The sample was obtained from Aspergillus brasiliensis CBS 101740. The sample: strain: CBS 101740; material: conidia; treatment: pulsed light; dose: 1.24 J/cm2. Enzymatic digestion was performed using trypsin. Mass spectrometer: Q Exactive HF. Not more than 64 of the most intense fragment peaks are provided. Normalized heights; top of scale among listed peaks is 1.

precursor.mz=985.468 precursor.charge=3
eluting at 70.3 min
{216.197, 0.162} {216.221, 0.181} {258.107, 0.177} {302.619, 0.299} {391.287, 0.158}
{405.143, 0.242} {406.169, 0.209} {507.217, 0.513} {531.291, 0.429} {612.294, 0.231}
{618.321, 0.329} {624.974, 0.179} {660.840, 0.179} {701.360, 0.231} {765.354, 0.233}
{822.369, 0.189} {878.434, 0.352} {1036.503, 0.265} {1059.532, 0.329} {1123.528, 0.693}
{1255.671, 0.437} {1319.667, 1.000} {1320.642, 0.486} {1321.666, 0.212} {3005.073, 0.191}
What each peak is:
- 531.291: y4
- 618.321: y5
- 765.354: y6
- 878.434: y7
- 1036.503: y9
- 1123.528: y10
- 1319.667: y12
- 406.169: b3
- 507.217: b4
- 701.360: y6-CH4SO
- 258.107: internal QE
- 405.143: internal QEM(ox)
- 612.294: internal PTDGIQ
Likeliest peptide: YNQTPTDGIQIQEM(ox)PVSSAIM(ox)SPWTK
ID confidence: 90%
Also possible: none
Mods: oxidation on M14 and oxidation on M21 | Chemical formula: C128H200N32O44S2 | Theoretical neutral mass: 2953.3838 Da | Share of listed intensity explained: 62% | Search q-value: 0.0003 | Protein's organism: Aspergillus brasiliensis | Precursor neutral mass: 2953.382 Da | Residues whose order the peaks leave open: Y1-Q3, P5-M14, P15-V16, S18-A19, P23-K26